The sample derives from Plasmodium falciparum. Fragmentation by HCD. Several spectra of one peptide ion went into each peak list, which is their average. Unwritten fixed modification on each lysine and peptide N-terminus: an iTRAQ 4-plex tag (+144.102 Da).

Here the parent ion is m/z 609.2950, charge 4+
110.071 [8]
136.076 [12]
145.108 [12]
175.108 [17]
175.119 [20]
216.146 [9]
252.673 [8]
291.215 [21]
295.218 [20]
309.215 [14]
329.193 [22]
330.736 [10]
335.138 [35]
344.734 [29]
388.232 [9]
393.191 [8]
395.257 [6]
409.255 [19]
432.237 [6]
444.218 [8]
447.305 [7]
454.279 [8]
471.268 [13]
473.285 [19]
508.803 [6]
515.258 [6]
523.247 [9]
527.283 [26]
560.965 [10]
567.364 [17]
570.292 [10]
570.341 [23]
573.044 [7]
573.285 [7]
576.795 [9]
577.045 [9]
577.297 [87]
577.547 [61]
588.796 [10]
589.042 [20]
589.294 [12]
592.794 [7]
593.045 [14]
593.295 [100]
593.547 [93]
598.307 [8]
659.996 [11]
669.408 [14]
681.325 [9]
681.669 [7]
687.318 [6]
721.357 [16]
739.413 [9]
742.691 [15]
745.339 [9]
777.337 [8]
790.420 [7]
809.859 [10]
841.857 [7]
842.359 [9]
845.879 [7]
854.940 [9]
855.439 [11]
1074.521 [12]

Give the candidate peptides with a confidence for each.
SKLAEQAERYDEM(ox)ADAM(ox)R
Posterior probability: 99%

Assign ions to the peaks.
136.076 imm Y | 145.108 whole tag | 175.119 y1 | 252.673 b2 2+ | 309.215 b3 2+ | 329.193 y3-CH4SO | 344.734 b4 2+ | 393.191 y3 | 409.255 b5 2+ | 444.218 y4-CH4SO | 473.285 b6 2+ | 508.803 b7 2+ | 515.258 y5-CH4SO | 527.283 b11 3+ | 570.292 b12 3+ | 593.295 precursor-CH4SO 4+ | 593.547 precursor-CH4SO 4+ iso1 | 681.325 b15 3+ | 681.669 b15 3+ iso1 | 790.420 b11 2+ | 854.940 b12 2+ | 855.439 b12 2+ iso1

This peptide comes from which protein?
14-3-3 protein I (14-3-3I, C0H4V6), residues 18 to 35.

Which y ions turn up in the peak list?
y1 and y3.